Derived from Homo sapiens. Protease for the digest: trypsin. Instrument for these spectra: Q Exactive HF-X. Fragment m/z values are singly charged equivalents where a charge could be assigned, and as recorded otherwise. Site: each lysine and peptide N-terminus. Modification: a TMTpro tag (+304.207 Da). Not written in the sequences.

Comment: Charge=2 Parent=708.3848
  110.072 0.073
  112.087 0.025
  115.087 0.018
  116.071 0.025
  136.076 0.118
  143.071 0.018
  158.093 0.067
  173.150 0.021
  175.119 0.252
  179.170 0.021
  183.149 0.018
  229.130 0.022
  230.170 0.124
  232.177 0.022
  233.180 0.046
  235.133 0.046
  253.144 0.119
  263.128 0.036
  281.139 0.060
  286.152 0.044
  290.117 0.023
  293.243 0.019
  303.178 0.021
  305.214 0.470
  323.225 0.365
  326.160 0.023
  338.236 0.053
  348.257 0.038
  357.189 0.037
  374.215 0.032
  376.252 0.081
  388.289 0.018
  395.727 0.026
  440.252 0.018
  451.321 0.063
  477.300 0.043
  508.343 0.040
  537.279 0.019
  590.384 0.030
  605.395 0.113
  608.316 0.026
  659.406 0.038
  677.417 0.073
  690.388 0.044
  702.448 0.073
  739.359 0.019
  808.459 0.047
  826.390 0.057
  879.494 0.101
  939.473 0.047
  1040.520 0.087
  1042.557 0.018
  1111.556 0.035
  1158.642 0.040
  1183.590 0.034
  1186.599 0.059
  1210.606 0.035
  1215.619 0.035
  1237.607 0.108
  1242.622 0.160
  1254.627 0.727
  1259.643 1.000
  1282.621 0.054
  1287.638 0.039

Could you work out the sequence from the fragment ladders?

The neutral mass is 1414.755 Da for the 2+ precursor at m/z 708.3848.

y ladder, starting at 19.018 for water plus a proton, read from the C-terminus:
y1 175.119: +156.101 = R
y 303.178: +128.059 = a gap that could be Q, or A + G
y 374.215: +71.037 = A
y 537.279: +163.064 = Y
y 608.316: +71.037 = A
y 739.359: +131.043 = M
y 826.390: +87.031 = S
y 939.473: +113.083 = L/I
y 1040.520: +101.047 = T
Final y -> MH+: 375.24 = A with the terminal +304.21

b series, read from the N-terminus, starting from a proton (1.007):
b1 376.252: +375.245 = A with the terminal +304.21
b2 477.300: +101.048 = T
b3 590.384: +113.084 = L/I
b4 677.417: +87.033 = S
b5 808.459: +131.042 = M
b6 879.494: +71.035 = A
b7 1042.557: +163.063 = Y

Sequence with mass gaps: ATLSMAYA[128.059 Da]R. Read L as L or I.

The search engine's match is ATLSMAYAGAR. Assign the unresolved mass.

128.059 Da is GA, whose residues add up to 128.059.
Calculated mass 1414.756 Da; observed 1414.755 Da.

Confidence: high
What each peak is: y1 = 175.119; y3 = 303.178; y4 = 374.215; y5 = 537.279; y6 = 608.316; y7 = 739.359; y8 = 826.390; y9 = 939.473; y10 = 1040.520; b1 = 376.252; b2 = 477.300; b3 = 590.384; b4 = 677.417; b5 = 808.459; b6 = 879.494; b7 = 1042.557; y1-NH3 = 158.093; y2-NH3 = 229.130; y3-NH3 = 286.152; y4-NH3 = 357.189; b4-H2O = 659.406; a1 = 348.257; int(SMA) = 290.117; imm R-NH3 = 112.087; imm Y = 136.076; cleaved tag = 305.214